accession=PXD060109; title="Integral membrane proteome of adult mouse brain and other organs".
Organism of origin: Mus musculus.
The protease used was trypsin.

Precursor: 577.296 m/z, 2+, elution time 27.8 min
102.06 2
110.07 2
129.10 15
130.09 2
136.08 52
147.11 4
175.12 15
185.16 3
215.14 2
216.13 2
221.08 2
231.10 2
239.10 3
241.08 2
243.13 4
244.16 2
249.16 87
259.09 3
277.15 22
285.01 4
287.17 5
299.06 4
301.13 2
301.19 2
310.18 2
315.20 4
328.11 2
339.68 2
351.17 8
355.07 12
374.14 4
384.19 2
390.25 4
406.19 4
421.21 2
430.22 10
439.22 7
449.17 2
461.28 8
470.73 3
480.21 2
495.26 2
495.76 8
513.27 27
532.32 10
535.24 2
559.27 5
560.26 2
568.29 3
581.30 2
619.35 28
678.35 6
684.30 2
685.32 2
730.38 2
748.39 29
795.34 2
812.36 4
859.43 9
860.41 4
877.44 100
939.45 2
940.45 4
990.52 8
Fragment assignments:
- 175.12: y1
- 390.25: y3
- 461.28: y4
- 532.32: y5
- 619.35: y6
- 310.18: y6++
- 748.39: y7
- 877.44: y8
- 439.22: y8++
- 990.52: y9
- 495.76: y9++
- 277.15: b2
- 406.19: b3
- 535.24: b4
- 730.38: y7-H2O
- 859.43: y8-H2O
- 860.41: y8-NH3
- 430.22: y8-H2O++
- 249.16: a2
- 568.29: p-H2O++
- 215.14: internal-IE-CO
- 216.13: internal-SK
- 231.10: internal-EE-CO
- 241.08: internal-EE-H2O
- 243.13: internal-IE
- 259.09: internal-EE
- 287.17: internal-ASK
- 102.06: imm E
- 136.08: imm Y
Peptide matches:
* YIEESAASKR | very high
Mods: none | Molecular formula: C49H80N14O18 | Cleavages seen: 8 of 9 | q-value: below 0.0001 | Protein: Mitochondrial proton/calcium exchanger protein (Letm1, Q9Z2I0) | Protein positions: 597-606 | Residues the ladder does not order: S8-K9